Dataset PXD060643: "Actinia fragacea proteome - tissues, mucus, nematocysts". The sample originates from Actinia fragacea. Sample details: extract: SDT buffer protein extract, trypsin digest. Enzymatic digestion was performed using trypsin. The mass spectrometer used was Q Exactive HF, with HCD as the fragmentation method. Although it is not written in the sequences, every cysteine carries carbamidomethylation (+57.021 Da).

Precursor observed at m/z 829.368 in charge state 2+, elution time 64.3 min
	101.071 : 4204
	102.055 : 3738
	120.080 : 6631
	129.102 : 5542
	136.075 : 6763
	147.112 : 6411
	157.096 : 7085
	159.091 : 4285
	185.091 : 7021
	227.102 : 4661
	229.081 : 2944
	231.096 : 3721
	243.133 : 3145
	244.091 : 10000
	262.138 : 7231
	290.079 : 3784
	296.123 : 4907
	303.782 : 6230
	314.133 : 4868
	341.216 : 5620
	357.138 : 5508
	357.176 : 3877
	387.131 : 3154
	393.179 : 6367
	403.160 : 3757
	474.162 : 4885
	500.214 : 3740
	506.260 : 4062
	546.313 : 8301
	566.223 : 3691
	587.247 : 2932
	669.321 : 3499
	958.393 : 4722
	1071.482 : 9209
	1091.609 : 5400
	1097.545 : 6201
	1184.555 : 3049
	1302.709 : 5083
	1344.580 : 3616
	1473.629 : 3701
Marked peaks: 147.11 -> y1 | 262.14 -> y2 | 393.18 -> y3 | 506.26 -> y4 | 669.32 -> y5 | 958.39 -> y7 | 1071.48 -> y8 | 1184.56 -> y9 | 1344.58 -> y10 | 1473.63 -> y11 | 185.09 -> b2 | 314.13 -> b3 | 474.16 -> b4 | 587.25 -> b5 | 129.10 -> y1-H2O | 296.12 -> b3-H2O | 157.10 -> a2 | 227.10 -> int(PE) | 290.08 -> int(EC) | 387.13 -> int(PEC) | 403.16 -> int(ECI) | 500.21 -> int(PECI) | 566.22 -> int(LCEY) | 102.06 -> imm. E | 136.08 -> imm. Y
Match: SPECILCEYIMDK
P(correct): 99%
PTMs: only the fixed ones | Calculated monoisotopic mass: 1656.7198 Da | Intensity explained: 60% | Backbone bonds with an ion: 10 of 12 | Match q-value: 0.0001 | Measured neutral mass: 1656.721 Da | Peptide ends: one end was not made by the enzyme | Residues the ladder does not order: S1-P2, C7-E8